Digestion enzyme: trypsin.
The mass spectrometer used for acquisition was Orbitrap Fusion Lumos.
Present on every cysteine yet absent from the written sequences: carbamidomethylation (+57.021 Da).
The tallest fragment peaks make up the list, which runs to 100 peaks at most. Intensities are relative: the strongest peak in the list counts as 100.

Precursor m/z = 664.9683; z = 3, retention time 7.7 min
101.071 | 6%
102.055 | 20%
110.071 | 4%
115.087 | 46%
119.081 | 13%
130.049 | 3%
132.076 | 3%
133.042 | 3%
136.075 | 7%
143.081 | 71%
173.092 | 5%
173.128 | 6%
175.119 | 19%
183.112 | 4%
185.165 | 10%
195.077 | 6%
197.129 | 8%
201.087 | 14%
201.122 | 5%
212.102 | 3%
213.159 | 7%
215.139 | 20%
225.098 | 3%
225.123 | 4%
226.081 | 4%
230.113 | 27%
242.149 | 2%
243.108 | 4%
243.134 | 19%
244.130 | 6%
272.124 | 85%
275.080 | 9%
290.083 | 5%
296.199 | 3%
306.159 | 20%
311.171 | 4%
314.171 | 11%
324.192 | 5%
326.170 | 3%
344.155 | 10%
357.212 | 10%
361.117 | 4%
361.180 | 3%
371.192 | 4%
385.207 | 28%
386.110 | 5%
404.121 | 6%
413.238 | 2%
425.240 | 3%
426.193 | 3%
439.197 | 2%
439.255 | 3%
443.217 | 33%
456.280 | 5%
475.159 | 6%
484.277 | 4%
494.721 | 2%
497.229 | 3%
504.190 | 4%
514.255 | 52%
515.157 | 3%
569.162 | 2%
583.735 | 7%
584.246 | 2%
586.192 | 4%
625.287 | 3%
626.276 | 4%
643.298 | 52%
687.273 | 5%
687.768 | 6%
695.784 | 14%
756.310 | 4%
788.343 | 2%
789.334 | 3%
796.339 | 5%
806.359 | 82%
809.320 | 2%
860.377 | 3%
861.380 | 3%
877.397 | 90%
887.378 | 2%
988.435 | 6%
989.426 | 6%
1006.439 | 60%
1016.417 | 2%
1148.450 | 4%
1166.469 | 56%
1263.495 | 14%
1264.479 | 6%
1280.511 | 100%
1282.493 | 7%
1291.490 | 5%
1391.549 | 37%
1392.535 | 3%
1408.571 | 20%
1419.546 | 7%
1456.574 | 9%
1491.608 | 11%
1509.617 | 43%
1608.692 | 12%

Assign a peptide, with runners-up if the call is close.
{"AAELVTQNCEAYEAHMR": 0.99}

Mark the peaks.
y1 = 175.119; y2 = 306.159; y3 = 443.217; y4 = 514.255; y5 = 643.298; y6 = 806.359; y7 = 877.397; y7²⁺ = 439.197; y8 = 1006.439; y9 = 1166.469; y9²⁺ = 583.735; y10 = 1280.511; y11 = 1408.571; y12 = 1509.617; y13 = 1608.692; y14²⁺ = 861.380; b2 = 143.081; b3 = 272.124; b4 = 385.207; b5 = 484.277; y3-NH3 = 426.193; y4-NH3 = 497.229; y5-H2O = 625.287; y5-NH3 = 626.276; y6-H2O = 788.343; y6-NH3 = 789.334; y7-NH3 = 860.377; y8-H2O = 988.435; y8-H2O²⁺ = 494.721; y9-H2O = 1148.450; y10-NH3 = 1263.495; y11-NH3 = 1391.549; y11-H2O²⁺ = 695.784; y12-H2O = 1491.608; y13-NH3²⁺ = 796.339; a2 = 115.087; a3 = 244.130; a4 = 357.212; a5 = 456.280; int AE-CO = 173.092; int VT-CO = 173.128; int VT-H2O = 183.112; int LV-CO = 185.165; int AE = 201.087; int VT = 201.122; int TQ-H2O = 212.102; int LV = 213.159; int EL-CO = 215.139; int EL-H2O = 225.123; int TQ = 230.113; int QN = 243.108; int EL = 243.134; int NC = 275.080; int CE = 290.083; int AEL = 314.171; int TQN = 344.155; int CEA = 361.117; int NCE-H2O = 386.110; int NCE = 404.121; int AELV = 413.238; int NCEA = 475.159; int TQNC = 504.190; imm. Q = 101.071; imm. E = 102.055; imm. H = 110.071; imm. C(cam) = 133.042; imm. Y = 136.075

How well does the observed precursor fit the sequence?
The m/z calculates to 664.9683, so the error is +0.1 ppm.

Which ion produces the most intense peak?
That's y10 at m/z 1280.511, in other words the last 10 residues (NCEAYEAHMR), charge 1+.

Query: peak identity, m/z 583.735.
The ion y9²⁺ accounts for m/z 583.735: the last 9 residues (CEAYEAHMR), charge 2+.